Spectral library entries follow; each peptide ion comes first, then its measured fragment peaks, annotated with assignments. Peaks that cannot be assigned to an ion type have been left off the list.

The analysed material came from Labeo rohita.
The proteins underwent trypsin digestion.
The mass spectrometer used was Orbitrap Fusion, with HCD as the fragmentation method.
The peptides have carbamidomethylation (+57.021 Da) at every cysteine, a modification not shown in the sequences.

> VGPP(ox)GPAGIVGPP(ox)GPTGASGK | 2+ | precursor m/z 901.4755
127.0851 2 int. GP-CO
155.0798 2 int. GP
204.1324 3 y2
254.1476 3 b3
268.1270 3 int. GPP(ox)
291.1638 7 y3
367.1952 2 b4
396.2210 2 a5
419.2211 4 y5
424.2159 4 b5
436.2164 2 int. PP(ox)GPA
493.2357 3 int. PP(ox)GPAG
592.3040 4 b7
617.3203 4 y7
649.3243 2 b8
674.3400 3 y8
734.4166 2 a9
762.4072 13 b9
774.8976 5 y18++
787.3866 6 y9
814.4177 3 y19-H2O++
823.4233 100 y19++
851.9327 14 y20++
861.4739 8 b10
884.4379 19 y10
918.4946 5 b11
923.4500 2 y11-H2O
941.4590 30 y11
1040.5251 18 y12
1153.6035 3 y13
1210.6293 8 y14
1378.7177 6 y16
1435.7349 4 y17
1548.7803 15 y18
Confidence: fairly high

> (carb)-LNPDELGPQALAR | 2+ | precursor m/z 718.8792
129.1006 22 a1
157.0953 15 b1
175.1169 9 y1
185.0902 5 int. PD-CO
213.0847 18 int. PD
215.1362 8 int. EL-CO
243.1308 5 int. EL
246.1539 10 y2
271.1376 10 b2
342.1262 42 int. PDE
359.2361 4 y3
430.2716 6 y4
455.2093 15 int. PDEL
456.1686 10 int. NPDE
512.2297 5 int. PDELG
574.7996 8 y11-H2O++
583.8066 35 y11++
595.2271 4 b5-NH3
612.2575 5 b5
655.3820 36 y6
712.4029 100 y7
825.4858 38 y8
954.5263 22 y9
1069.5522 16 y10
1148.5967 4 y11-H2O
1166.6042 51 y11
Confidence: fairly high